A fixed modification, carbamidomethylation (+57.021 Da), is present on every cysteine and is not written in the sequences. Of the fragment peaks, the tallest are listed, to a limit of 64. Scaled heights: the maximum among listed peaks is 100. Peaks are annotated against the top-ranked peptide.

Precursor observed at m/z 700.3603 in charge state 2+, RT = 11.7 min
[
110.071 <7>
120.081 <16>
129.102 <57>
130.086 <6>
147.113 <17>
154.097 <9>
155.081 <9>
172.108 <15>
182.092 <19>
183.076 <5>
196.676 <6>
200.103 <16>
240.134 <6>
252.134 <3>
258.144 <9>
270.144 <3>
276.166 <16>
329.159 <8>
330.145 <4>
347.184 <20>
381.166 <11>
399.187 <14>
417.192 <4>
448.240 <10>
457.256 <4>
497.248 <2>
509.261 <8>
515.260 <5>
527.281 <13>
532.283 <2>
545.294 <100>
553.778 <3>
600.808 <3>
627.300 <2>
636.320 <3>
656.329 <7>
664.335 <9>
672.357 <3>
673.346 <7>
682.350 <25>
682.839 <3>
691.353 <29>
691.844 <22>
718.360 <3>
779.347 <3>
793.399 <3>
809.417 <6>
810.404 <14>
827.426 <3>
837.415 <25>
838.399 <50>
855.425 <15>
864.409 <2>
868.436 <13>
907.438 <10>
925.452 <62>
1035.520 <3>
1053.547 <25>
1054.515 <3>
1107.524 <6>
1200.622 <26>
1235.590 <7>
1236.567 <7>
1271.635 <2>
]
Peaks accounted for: imm. H at 110.071, imm. F at 120.081, y1-H2O at 129.102, y1-NH3 at 130.086, y1 at 147.113, a2 at 172.108, b2-H2O at 182.092, b2-NH3 at 183.076, b2 at 200.103, int(PTA-H2O) at 252.134, y2-H2O at 258.144, int(PTA) at 270.144, b3-H2O at 329.159, b3-NH3 at 330.145, int(GWH) at 381.166, int(PTAE) at 399.187, y4 at 448.240, b4-H2O at 457.256, int(KGWH) at 509.261, b5-NH3 at 515.260, y9²⁺ at 527.281, b5 at 532.283, y5 at 545.294, b10-H2O²⁺ at 553.778, y10²⁺ at 600.808, b11²⁺ at 627.300, y11²⁺ at 636.320, y6-H2O at 664.335, y6 at 682.350, parent-H2O²⁺ at 691.353, parent-NH3²⁺ at 691.844, b6 at 718.360, a7 at 827.426, b7-H2O at 837.415, b7-NH3 at 838.399, b7 at 855.425, y7 at 868.436, y8-H2O at 907.438, y8 at 925.452, b9-H2O at 1035.520, b9 at 1053.547, b10-NH3 at 1107.524, y10 at 1200.622, b11-H2O at 1235.590, b11-NH3 at 1236.567, y11 at 1271.635
Peptide candidates:
  QAFKGWHPTAEK 0.99
Mods: none | Elemental formula: C65H94N18O17 | Monoisotopic mass: 1398.7044 Da | Precursor error: +1.2 ppm | Matched intensity: 85% | Bond coverage: 10 of 11 | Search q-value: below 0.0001 | Protein match: FAD-binding domain-containing protein (SMACR_07304, A0A8S8ZJW4) | Location: 302-313 | Species: Sordaria macrospora

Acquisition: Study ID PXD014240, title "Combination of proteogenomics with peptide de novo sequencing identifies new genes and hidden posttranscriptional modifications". Sample source (organism): Sordaria macrospora. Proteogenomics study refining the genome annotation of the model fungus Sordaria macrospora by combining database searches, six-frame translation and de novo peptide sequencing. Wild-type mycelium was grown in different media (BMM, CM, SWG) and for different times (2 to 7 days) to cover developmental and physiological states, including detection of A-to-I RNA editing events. Sample details: strain: R19027 (wild type); genotype: wild type; genome: PRJNA391581; material: mycelium; time: 7 days; medium: BMM liquid medium; method: trypsin digestion, pH 8. Proteins were proteolysed with trypsin.